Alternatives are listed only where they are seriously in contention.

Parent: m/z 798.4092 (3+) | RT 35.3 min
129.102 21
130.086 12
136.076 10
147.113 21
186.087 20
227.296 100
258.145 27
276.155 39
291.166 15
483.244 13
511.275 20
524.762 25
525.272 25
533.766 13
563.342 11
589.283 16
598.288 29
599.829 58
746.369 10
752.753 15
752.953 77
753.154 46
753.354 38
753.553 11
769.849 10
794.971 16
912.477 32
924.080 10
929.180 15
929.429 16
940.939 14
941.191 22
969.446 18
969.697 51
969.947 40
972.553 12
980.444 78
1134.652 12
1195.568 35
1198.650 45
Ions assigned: 147.113 = y1; 972.553 = y9; 1198.650 = y11; 599.829 = y11 2+; 563.342 = b5; 483.244 = b9 2+; 533.766 = b10 2+; 1195.568 = b11; 598.288 = b11 2+; 940.939 = b17 2+; 129.102 = y1-H2O; 130.086 = y1-NH3; 1134.652 = y11-CH4SO; 524.762 = b10-H2O 2+; 589.283 = b11-H2O 2+
Ranked matches:
- ARVHVSEEGTEPEAM[Oxidation]LQVLGPK, 0.90
Modified residues: oxidation on M15 | Molecular formula: C102H169N29O35S | Theoretical neutral mass: 2392.2057 Da | Mass error: +0.0 ppm | Share of listed intensity explained: 31% | Cleavages seen: 7 of 21 | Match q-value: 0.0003 | From protein: Gelsolin (GSN, P06396) | Observed mass: 2392.206 Da | Stretches of unproven order: A1-V5, S6-G9, P12-E13, A14-Q17, V18-P21

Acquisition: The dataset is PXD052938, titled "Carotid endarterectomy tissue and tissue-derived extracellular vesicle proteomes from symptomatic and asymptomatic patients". Sample species: Homo sapiens. Peptides were produced with trypsin as the protease. Fragmentation was carried out by HCD, with Orbitrap Exploris 480 as the instrument.